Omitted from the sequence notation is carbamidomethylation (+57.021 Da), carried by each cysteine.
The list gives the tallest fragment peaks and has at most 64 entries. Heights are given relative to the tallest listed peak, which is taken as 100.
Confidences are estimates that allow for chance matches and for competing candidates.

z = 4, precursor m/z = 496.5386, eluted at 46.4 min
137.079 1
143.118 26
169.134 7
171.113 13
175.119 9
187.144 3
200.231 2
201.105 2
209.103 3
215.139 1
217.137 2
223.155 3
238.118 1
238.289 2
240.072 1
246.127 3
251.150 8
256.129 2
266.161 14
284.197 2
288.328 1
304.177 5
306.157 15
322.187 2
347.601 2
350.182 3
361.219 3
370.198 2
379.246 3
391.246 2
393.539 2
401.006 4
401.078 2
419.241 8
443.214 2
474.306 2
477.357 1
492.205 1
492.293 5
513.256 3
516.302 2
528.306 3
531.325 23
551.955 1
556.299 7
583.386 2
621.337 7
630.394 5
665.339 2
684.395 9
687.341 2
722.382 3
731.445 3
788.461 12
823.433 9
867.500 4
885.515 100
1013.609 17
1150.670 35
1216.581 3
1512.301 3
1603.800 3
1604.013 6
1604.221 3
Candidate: IGIMPAHIHKPGTVGIVSR
Confidence: 0.99
Other contenders: none in contention
Theoretical neutral mass: 1982.1248 Da
Mass error: +0.3 ppm
Intensity explained: 76%
Backbone bonds with an ion: 12 of 18
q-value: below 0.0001
Source protein: Succinate--CoA ligase [ADP/GDP-forming] subunit alpha, mitochondrial (G4VI16)
Protein's organism: Schistosoma mansoni
Precursor neutral mass: 1982.125 Da
Fragment ions:
175.12	y_1
361.22	y_3
474.31	y_4
531.33	y_5
630.39	y_6
731.45	y_7
788.46	y_8
885.52	y_9
1013.61	y_10
1150.67	y_11
171.11	b_2
284.20	b_3
867.50	y_9-H2O
143.12	a_2
209.10	int AH
223.16	int HI-CO
238.12	int PGT-H2O
251.15	int HI
256.13	int PGT
266.16	int HK
306.16	int PAH
322.19	int AHI
379.25	int IHK
419.24	int PAHI
516.30	int HIHK
556.30	int PAHIH
684.40	int PAHIHK

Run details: The sample was sourced from Schistosoma mansoni. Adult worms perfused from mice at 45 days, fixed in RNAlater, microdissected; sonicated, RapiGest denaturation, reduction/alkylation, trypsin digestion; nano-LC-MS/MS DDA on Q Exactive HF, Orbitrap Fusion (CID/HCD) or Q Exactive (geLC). Sample details: material: esophageal fragment; time: adult, 45 days after mouse infection. Protease: trypsin.